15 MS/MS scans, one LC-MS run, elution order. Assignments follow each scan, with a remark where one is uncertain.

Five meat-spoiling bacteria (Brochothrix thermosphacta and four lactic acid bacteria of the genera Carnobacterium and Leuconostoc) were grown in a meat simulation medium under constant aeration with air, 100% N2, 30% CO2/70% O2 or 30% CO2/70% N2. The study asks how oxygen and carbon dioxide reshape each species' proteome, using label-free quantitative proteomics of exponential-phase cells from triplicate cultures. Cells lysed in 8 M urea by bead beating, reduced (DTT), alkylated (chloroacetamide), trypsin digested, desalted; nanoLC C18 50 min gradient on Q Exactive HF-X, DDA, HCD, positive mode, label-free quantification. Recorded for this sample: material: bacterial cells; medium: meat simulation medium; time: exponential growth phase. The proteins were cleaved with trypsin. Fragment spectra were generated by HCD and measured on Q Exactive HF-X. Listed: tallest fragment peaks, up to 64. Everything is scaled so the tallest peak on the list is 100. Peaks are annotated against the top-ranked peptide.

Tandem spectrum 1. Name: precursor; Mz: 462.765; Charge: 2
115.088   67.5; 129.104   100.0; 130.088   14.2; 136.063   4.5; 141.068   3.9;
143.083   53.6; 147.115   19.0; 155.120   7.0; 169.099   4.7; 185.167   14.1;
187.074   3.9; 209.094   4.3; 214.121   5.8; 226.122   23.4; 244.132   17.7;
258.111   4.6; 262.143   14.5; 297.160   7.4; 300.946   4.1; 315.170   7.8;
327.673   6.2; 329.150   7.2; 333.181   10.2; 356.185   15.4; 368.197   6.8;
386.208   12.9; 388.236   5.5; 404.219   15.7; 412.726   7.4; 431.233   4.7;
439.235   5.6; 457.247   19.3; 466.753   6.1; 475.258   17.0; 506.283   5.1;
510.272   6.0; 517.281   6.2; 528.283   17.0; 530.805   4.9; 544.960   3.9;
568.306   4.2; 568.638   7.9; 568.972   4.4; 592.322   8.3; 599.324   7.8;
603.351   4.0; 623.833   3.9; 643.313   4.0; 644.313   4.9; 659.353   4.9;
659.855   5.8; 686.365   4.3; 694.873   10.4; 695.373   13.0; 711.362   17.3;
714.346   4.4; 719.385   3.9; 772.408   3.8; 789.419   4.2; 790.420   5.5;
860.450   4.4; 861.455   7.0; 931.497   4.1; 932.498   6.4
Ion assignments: 185.167 (a2), 297.160 (b6 2+), 327.673 (y6 2+), 356.185 (y7 2+), 388.236 (y4), 412.726 (y8 2+), 517.281 (y5), 711.362 (y7)
Ranking:
1) VIGHEGVGR selected as M+1 (confidence 90%)
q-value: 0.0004
Order taken from the database: V7-R9

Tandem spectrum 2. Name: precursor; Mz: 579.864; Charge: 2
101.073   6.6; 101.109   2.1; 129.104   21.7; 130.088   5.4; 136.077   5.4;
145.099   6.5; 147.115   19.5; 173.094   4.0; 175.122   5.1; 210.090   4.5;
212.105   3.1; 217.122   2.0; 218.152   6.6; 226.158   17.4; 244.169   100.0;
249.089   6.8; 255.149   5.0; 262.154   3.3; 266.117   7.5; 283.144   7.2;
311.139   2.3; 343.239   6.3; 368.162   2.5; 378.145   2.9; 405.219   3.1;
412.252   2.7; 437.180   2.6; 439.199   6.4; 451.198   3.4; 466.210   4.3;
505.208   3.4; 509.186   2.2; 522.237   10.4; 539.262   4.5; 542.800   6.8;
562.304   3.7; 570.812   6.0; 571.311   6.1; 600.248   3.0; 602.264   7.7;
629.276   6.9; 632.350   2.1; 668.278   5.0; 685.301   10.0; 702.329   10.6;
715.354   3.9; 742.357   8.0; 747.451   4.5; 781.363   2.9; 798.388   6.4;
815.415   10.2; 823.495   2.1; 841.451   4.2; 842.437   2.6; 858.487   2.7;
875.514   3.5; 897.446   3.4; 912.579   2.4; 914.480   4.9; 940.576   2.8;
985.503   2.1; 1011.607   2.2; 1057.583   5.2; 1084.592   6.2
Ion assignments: no assignments
Ranking: no reliable match

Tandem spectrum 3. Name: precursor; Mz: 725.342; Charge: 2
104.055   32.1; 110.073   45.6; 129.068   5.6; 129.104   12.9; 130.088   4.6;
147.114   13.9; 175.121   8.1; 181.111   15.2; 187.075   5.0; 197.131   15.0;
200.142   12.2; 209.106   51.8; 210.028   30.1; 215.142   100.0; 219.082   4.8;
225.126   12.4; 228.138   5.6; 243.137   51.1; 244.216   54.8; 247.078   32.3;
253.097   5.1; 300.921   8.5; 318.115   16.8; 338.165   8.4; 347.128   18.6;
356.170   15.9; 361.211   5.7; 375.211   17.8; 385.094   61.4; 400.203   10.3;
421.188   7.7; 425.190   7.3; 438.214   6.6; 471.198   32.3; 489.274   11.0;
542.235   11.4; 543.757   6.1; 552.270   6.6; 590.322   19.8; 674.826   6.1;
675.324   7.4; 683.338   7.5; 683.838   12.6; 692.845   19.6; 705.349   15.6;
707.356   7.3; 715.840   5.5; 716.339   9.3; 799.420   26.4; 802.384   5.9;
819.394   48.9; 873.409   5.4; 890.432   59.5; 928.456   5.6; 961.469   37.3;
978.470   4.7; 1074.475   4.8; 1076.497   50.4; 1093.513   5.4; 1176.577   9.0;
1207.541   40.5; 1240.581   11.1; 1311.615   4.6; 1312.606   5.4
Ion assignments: 104.055 (M immonium), 129.068 (GA internal), 129.104 (y1-H2O), 130.088 (y1-NH3), 147.114 (y1), 187.075 (DA internal), 215.142 (a2), 219.082 (MD-CO internal), 225.126 (b2-H2O), 243.137 (b2), 247.078 (MD internal), 318.115 (MDA internal), 356.170 (b3-H2O), 361.211 (y3), 471.198 (b4-H2O), 489.274 (y5), 542.235 (b5-H2O), 590.322 (y6), 705.349 (y7), 716.339 (precursor-H2O 2+), 819.394 (y8), 873.409 (y9-NH3), 890.432 (y9), 961.469 (y10), 1076.497 (y11), 1207.541 (y12)
Ranking:
1) EIMDAANDTGAS[Formyl]VK (confidence 85%)
2) another sequence or form (confidence 15%)
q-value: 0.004
Order taken from the database: E1-I2, G10-A11, S12-V13

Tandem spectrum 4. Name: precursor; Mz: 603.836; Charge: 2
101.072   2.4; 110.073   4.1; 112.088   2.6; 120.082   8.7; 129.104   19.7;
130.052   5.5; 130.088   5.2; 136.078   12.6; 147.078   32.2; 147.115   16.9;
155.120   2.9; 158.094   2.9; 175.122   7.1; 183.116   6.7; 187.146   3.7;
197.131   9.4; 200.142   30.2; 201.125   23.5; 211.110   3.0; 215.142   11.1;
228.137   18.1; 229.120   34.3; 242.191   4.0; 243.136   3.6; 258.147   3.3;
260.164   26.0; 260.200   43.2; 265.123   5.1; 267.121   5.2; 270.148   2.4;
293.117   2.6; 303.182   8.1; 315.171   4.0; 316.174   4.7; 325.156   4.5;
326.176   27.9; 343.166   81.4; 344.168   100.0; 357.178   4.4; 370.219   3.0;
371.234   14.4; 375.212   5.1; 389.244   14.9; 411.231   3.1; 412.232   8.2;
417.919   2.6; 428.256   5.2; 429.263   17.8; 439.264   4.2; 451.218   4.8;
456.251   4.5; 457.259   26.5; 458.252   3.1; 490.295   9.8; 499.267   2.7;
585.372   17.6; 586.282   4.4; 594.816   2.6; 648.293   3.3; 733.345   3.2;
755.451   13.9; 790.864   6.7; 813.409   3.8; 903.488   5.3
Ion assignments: no assignments
Ranking: none found

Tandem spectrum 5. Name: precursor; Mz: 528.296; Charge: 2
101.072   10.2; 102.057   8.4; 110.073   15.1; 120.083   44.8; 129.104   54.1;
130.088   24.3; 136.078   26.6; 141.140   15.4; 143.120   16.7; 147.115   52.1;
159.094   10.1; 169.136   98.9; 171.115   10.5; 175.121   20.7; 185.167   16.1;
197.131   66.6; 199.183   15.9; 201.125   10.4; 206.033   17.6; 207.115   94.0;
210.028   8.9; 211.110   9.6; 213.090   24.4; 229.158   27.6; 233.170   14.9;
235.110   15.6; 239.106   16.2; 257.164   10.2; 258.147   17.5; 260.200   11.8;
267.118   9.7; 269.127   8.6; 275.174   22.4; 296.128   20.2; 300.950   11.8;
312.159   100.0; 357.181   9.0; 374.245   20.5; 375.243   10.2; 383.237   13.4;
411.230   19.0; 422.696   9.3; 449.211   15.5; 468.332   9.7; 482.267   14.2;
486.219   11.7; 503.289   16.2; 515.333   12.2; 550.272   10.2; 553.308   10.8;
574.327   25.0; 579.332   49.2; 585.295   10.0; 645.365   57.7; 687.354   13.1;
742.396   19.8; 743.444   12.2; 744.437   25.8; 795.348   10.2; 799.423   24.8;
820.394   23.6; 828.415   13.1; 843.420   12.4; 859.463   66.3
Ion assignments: 101.072 (Q immonium), 102.057 (E immonium), 129.104 (y1-H2O), 130.088 (y1-NH3), 143.120 (VA-CO internal), 147.115 (y1), 169.136 (a2), 171.115 (VA internal), 197.131 (b2), 257.164 (y2-H2O), 258.147 (y2-NH3), 275.174 (y2), 312.159 (b3), 357.181 (EVQ internal), 374.245 (y3), 411.230 (b4), 482.267 (b5), 503.289 (y4), 553.308 (b6), 574.327 (y5), 645.365 (y6), 744.437 (y7), 859.463 (y8)
Ranking:
1) [Delta:H(2)C(2)]-VADVAAEVQK (confidence 90%)
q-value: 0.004
Order taken from the database: V1-A2

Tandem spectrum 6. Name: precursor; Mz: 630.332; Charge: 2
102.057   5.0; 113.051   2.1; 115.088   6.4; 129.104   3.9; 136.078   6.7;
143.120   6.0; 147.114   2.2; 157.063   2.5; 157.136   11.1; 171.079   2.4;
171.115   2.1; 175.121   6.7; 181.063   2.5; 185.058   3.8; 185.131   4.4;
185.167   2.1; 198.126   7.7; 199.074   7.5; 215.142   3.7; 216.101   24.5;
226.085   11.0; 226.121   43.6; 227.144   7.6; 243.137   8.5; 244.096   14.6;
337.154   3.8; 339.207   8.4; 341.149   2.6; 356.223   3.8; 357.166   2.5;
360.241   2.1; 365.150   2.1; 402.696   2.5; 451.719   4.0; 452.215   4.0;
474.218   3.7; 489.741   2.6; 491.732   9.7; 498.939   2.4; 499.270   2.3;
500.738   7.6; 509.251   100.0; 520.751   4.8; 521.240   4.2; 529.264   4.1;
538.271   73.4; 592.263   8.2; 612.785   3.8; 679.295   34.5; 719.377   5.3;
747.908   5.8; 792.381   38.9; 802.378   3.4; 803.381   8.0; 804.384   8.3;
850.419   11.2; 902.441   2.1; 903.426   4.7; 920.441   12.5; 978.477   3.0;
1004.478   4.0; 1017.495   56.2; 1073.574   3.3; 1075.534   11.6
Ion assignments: 102.057 (E immonium), 129.104 (y1-H2O), 147.114 (y1), 157.136 (a2), 185.131 (b2), 360.241 (y3), 489.741 (y8 2+), 529.264 (y9-H2O 2+), 538.271 (y9 2+), 719.377 (y6), 850.419 (y7), 978.477 (y8), 1075.534 (y9)
Ranking:
1) AIPQMTEEGRK (confidence 99%)
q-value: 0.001
Order taken from the database: A1-I2, T6-E8, G9-R10

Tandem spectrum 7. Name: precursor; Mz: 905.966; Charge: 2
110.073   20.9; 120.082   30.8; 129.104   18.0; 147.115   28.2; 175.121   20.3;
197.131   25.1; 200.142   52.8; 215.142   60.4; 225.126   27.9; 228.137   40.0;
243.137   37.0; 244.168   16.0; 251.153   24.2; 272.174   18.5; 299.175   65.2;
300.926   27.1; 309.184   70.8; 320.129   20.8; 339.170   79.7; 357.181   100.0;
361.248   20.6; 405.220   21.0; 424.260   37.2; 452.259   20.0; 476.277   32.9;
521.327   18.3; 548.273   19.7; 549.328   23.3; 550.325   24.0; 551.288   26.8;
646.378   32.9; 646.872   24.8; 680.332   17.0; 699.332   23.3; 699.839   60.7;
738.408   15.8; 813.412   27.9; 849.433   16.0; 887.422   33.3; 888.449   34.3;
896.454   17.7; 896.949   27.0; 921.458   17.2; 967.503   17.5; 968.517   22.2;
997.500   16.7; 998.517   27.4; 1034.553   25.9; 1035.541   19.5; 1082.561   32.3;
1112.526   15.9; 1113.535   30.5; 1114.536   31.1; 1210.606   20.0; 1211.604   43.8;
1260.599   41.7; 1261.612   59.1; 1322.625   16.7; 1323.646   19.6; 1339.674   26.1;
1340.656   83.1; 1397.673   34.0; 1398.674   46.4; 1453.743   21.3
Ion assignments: 129.104 (y1-H2O), 147.115 (y1), 215.142 (a2), 225.126 (b2-H2O), 243.137 (b2), 339.170 (b3-H2O), 357.181 (b3), 361.248 (y3), 452.259 (b4-H2O), 476.277 (y4), 738.408 (y6), 896.454 (precursor-H2O 2+), 896.949 (precursor-H2O 2+ isotope), 1322.625 (y11-H2O)
Ranking:
1) EINIEEN[Deamidated]TQYVDTLK selected as M+1 (confidence 55%)
2) EINIEENTQYVDTLK selected as M+2 (confidence 20%)
3) EINIEENTQ[Deamidated]YVDTLK selected as M+1 (confidence 15%)

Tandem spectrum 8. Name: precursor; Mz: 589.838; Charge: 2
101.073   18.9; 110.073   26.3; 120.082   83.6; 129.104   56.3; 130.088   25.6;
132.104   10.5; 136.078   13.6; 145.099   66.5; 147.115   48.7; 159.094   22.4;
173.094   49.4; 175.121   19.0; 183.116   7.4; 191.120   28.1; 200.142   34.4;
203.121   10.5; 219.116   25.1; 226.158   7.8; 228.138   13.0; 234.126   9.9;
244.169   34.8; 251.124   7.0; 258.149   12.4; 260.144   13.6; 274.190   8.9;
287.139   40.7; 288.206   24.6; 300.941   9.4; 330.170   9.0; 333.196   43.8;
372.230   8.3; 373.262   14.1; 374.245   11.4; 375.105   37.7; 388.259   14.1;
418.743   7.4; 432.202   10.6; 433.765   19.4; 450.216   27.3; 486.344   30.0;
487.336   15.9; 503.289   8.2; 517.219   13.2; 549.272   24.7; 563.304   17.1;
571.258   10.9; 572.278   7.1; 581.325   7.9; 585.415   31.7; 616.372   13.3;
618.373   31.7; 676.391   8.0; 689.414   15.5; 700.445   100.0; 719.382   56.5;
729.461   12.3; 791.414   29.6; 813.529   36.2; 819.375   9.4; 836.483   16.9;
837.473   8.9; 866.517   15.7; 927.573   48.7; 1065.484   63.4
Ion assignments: 101.073 (Q immonium), 110.073 (H immonium), 129.104 (y1-H2O), 130.088 (y1-NH3), 147.115 (y1), 258.149 (y2-NH3), 388.259 (y3), 432.202 (b4-H2O), 433.765 (y7 2+), 450.216 (b4), 503.289 (y4), 563.304 (b5), 581.325 (precursor-NH3 2+), 616.372 (y5), 676.391 (b6), 729.461 (y6), 791.414 (b7), 866.517 (y7)
Ranking:
1) [Formyl]-NGIHIIDLQK (confidence 60%)
2) another sequence or form (confidence 40%)

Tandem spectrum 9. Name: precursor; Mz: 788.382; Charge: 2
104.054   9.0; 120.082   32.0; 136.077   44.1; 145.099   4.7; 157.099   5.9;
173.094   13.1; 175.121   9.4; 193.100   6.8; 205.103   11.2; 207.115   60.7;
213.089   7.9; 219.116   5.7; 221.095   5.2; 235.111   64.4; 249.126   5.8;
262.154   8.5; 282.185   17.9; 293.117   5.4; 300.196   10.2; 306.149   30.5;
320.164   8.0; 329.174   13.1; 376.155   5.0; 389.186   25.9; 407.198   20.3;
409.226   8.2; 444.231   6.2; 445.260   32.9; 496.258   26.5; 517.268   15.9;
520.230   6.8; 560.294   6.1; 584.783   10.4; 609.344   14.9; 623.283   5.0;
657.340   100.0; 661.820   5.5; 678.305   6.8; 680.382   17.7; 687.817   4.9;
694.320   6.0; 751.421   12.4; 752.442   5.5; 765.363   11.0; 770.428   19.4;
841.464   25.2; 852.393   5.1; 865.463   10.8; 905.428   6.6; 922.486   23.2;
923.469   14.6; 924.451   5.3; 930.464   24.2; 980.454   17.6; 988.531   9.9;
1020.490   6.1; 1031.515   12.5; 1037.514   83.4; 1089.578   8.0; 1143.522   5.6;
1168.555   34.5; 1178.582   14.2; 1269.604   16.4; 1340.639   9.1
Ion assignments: 104.054 (M immonium), 120.082 (F immonium), 145.099 (AT-CO internal), 173.094 (AT internal), 175.121 (y1), 207.115 (a2), 219.116 (FA internal), 235.111 (b2), 262.154 (y2), 306.149 (b3), 320.164 (FAT internal), 389.186 (b4-H2O), 407.198 (b4), 409.226 (y3), 496.258 (y4), 520.230 (b5-H2O), 584.783 (y11 2+), 609.344 (y5), 661.820 (y13-H2O 2+), 680.382 (y6), 751.421 (y7), 865.463 (y8), 922.486 (y9), 1020.490 (y10-NH3), 1037.514 (y10), 1168.555 (y11), 1269.604 (y12), 1340.639 (y13)
Ranking:
1) SFATMN[Deamidated]GNAALSFSR selected as M+1 (confidence 85%)
2) another sequence or form (confidence 15%)
Order taken from the database: S1-F2

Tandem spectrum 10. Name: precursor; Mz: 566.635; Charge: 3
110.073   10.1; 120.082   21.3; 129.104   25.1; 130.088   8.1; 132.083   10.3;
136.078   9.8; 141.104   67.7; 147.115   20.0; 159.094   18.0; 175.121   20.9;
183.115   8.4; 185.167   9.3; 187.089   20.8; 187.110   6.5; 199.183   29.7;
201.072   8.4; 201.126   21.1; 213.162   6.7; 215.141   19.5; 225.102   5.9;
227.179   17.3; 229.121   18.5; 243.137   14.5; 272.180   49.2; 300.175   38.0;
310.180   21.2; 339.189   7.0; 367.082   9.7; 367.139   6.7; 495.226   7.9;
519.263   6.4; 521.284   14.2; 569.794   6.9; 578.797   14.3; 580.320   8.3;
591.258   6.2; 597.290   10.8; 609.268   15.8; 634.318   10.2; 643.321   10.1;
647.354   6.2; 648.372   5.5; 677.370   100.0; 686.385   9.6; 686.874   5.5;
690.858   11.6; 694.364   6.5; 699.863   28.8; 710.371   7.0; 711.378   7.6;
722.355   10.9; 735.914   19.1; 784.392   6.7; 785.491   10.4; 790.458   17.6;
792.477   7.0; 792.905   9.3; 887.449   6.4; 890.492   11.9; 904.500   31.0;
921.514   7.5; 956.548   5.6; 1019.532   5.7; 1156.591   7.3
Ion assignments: 110.073 (H immonium), 136.078 (Y immonium), 159.094 (W immonium), 175.121 (y1), 215.141 (LE-CO internal), 243.137 (LE internal), 272.180 (a2), 300.175 (b2), 339.189 (y5 2+), 367.139 (N[Deamidated]HN internal), 495.226 (LEN[Deamidated]H internal), 521.284 (y8 2+), 569.794 (y9-H2O 2+), 578.797 (y9 2+), 580.320 (y4), 634.318 (y10-H2O 2+), 643.321 (y10 2+), 677.370 (y5), 690.858 (y11-H2O 2+), 699.863 (y11 2+), 784.392 (y12-NH3 2+), 790.458 (y6), 792.905 (y12 2+), 904.500 (y7), 1156.591 (y9)
Ranking:
1) LWLEN[Deamidated]HNIPYIER (confidence 99%)
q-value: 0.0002
Order taken from the database: Y10-E12

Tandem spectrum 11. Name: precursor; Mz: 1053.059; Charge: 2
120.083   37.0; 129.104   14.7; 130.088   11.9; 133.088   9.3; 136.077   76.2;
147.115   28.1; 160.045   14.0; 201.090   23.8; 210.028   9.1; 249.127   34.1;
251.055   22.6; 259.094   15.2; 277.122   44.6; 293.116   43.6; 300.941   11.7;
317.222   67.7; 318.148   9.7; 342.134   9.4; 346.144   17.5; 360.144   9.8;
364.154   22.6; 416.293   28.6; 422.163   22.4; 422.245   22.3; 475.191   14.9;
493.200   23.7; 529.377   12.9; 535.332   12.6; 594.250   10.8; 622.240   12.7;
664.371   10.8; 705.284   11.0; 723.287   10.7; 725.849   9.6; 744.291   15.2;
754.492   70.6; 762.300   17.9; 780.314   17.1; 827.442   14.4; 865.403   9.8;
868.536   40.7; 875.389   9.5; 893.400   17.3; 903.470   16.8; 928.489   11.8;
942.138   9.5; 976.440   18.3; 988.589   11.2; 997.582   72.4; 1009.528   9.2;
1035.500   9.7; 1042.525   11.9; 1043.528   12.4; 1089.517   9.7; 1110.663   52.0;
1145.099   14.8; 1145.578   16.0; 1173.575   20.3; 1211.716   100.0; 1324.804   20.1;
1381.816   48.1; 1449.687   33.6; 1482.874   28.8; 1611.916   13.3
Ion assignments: 129.104 (y1-H2O), 130.088 (y1-NH3), 136.077 (Y immonium), 147.115 (y1), 201.090 (b2), 259.094 (EE internal), 293.116 (YE internal), 317.222 (y3), 342.134 (EET-H2O internal), 346.144 (b3-H2O), 360.144 (EET internal), 364.154 (b3), 416.293 (y4), 422.163 (YEE internal), 475.191 (b4-H2O), 493.200 (b4), 529.377 (y5), 594.250 (a5), 622.240 (b5), 705.284 (b6-H2O), 723.287 (b6), 754.492 (y7), 762.300 (b7-H2O), 780.314 (b7), 865.403 (a8), 868.536 (y8), 875.389 (b8-H2O), 893.400 (b8), 976.440 (b9-H2O), 997.582 (y9), 1089.517 (b10-H2O), 1110.663 (y10), 1211.716 (y11), 1324.804 (y12), 1381.816 (y13), 1482.874 (y14), 1611.916 (y15)
Ranking:
1) EAYEETGLTIENPQLVGIK selected as M+1 (confidence 99%)
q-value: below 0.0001
Order taken from the database: E1-A2, P13-Q14, G17-I18

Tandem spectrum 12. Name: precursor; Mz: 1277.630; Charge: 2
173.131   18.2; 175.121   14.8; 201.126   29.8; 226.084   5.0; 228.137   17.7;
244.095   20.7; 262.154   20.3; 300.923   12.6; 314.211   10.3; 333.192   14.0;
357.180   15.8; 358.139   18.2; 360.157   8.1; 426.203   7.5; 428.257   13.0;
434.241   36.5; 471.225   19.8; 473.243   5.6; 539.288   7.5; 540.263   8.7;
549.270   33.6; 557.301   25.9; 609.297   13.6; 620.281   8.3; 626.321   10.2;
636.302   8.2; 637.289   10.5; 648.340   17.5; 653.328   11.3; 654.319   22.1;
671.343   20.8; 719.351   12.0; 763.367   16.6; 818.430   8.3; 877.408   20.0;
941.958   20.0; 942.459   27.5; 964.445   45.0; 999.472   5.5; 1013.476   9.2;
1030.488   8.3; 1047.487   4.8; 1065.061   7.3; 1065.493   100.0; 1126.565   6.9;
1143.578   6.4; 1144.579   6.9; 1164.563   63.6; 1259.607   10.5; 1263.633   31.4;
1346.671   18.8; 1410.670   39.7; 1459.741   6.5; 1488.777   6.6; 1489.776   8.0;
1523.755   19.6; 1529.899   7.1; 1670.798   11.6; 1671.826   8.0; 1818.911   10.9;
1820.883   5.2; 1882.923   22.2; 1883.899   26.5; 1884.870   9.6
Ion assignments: 173.131 (a2), 175.121 (y1), 201.126 (b2), 226.084 (NE-H2O internal), 228.137 (LN internal), 244.095 (NE internal), 262.154 (y2), 314.211 (b3), 333.192 (y3), 357.180 (LNE internal), 358.139 (NEN internal), 360.157 (PDF internal), 428.257 (b4), 434.241 (y4), 471.225 (LNEN internal), 473.243 (PDFI internal), 539.288 (b5-H2O), 549.270 (y5), 557.301 (b5), 620.281 (PDFIM[Oxidation] internal), 648.340 (y6), 653.328 (b6-H2O), 654.319 (b6-NH3), 671.343 (b6), 719.351 (PDFIM[Oxidation]V internal), 763.367 (y7), 877.408 (y8), 941.958 (y17 2+), 942.459 (y17 2+ isotope), 964.445 (y9), 1013.476 (b9-NH3), 1030.488 (b9), 1047.487 (y10-H2O), 1065.493 (y10), 1126.565 (b10-NH3), 1143.578 (b10), 1144.579 (b10 isotope), 1164.563 (y11), 1263.633 (y12), 1346.671 (y13-CH4SO), 1410.670 (y13), 1523.755 (y14), 1818.911 (y17-CH4SO), 1882.923 (y17)
Ranking:
1) TVLNENPDFIM[Oxidation]VVTSNDVDTASR selected as M+1 (confidence 99%)
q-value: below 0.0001
Order taken from the database: T1-V2, P7-F9

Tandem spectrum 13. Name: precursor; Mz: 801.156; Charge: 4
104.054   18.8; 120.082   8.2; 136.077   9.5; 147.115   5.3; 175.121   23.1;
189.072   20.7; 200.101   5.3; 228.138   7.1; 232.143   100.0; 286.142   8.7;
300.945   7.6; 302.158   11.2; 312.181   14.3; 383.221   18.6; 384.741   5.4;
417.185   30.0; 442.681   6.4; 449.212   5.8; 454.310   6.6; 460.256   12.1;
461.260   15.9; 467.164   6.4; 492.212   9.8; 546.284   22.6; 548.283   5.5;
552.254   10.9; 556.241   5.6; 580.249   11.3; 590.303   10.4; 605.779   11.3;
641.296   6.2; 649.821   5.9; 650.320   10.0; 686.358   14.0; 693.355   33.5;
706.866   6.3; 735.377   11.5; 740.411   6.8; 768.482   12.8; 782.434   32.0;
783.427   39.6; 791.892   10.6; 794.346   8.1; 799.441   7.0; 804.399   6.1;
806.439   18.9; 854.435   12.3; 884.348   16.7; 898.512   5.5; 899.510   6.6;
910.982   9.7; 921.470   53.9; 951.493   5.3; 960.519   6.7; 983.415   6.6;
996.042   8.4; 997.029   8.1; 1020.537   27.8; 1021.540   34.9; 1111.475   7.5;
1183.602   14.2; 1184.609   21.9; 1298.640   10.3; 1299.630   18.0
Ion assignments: 104.054 (M immonium), 147.115 (y1), 442.681 (b9 2+), 492.212 (b10 2+), 556.241 (b11 2+), 605.779 (b12 2+), 641.296 (b13 2+), 854.435 (y15 2+), 884.348 (b9), 910.982 (y16 2+), 951.493 (y8), 960.519 (y17 2+), 983.415 (b10), 996.042 (y18 2+), 1111.475 (b11)
Ranking:
1) HEGDTGSAEVQVAVLTADINELNTHMAIHK selected as M+1 (confidence 90%)
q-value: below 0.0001
Order taken from the database: H1-E9, T16-L22, N23-H29

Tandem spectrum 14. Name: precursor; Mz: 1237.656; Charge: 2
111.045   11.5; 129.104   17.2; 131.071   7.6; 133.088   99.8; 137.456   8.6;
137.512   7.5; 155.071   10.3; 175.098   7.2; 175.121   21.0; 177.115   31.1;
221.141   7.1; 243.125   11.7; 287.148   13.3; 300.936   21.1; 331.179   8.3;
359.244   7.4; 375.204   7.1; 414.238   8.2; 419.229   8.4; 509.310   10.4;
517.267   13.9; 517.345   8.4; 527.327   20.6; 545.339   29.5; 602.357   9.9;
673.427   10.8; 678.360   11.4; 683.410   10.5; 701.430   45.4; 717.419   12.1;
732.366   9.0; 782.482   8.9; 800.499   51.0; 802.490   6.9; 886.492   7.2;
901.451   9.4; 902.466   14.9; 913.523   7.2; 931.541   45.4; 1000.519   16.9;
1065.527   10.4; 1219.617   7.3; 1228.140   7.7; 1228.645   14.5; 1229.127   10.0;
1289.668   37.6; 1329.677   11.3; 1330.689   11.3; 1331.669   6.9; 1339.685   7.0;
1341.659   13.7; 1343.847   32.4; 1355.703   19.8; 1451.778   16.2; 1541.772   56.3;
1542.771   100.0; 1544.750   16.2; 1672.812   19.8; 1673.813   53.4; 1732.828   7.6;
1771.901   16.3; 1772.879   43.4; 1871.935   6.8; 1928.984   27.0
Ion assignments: 175.121 (y1), 359.244 (y3), 414.238 (b4-H2O), 517.345 (a5), 527.327 (b5-H2O), 545.339 (b5), 602.357 (b6), 683.410 (b7-H2O), 701.430 (b7), 782.482 (b8-H2O), 800.499 (b8), 901.451 (y7), 913.523 (b9-H2O), 931.541 (b9), 1000.519 (y8), 1228.140 (precursor-NH3 2+), 1228.645 (precursor-NH3 2+ isotope), 1329.677 (y11), 1330.689 (y11 isotope), 1541.772 (y13), 1542.771 (y13 isotope), 1672.812 (y14), 1673.813 (y14 isotope), 1771.901 (y15)
Ranking:
1) KTTTIGVVMPDITDVYYSELAR selected as M+2 (confidence 90%)
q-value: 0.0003
Order taken from the database: K1-I5, P10-D11, I12-D14, Y16-E19, L20-A21

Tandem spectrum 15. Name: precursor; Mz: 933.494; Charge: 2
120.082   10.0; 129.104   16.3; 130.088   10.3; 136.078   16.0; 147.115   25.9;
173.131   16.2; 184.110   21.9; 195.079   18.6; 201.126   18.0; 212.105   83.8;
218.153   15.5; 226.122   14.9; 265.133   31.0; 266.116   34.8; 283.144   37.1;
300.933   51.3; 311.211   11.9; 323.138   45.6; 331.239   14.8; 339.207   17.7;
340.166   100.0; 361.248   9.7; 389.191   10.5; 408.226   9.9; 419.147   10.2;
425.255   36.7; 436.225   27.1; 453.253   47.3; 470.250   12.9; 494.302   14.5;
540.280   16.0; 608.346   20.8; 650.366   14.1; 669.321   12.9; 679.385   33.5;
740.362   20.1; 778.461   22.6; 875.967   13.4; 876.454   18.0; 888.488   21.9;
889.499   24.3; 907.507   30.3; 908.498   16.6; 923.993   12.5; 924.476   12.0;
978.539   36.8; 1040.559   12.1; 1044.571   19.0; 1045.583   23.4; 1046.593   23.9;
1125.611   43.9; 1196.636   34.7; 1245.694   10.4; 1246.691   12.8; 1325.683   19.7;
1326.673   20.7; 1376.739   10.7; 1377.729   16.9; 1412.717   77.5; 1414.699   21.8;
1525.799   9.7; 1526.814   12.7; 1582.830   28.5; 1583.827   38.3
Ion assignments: 120.082 (F immonium), 129.104 (y1-H2O), 130.088 (y1-NH3), 136.078 (Y immonium), 147.115 (y1), 184.110 (a2), 195.079 (b2-NH3), 201.126 (y2-NH3), 212.105 (b2), 218.153 (y2), 226.122 (PAG internal), 265.133 (b3-H2O), 266.116 (b3-NH3), 283.144 (b3), 323.138 (b4-NH3), 331.239 (y3), 339.207 (PAGI internal), 340.166 (b4), 425.255 (a5), 436.225 (b5-NH3), 453.253 (b5), 494.302 (y4), 540.280 (b6), 608.346 (y5), 669.321 (b7), 679.385 (y6), 740.362 (b8), 778.461 (y7), 875.967 (y17 2+), 889.499 (y8-H2O), 907.507 (y8), 923.993 (precursor-H2O 2+), 924.476 (precursor-NH3 2+), 978.539 (y9), 1125.611 (y10), 1196.636 (y11), 1325.683 (y12), 1412.717 (y13), 1525.799 (y14), 1526.814 (y14 isotope), 1582.830 (y15), 1583.827 (y15 isotope)
Ranking:
1) NPAGISEAFAEVANYLAK selected as M+1 (confidence 99%)
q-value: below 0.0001
Order taken from the database: none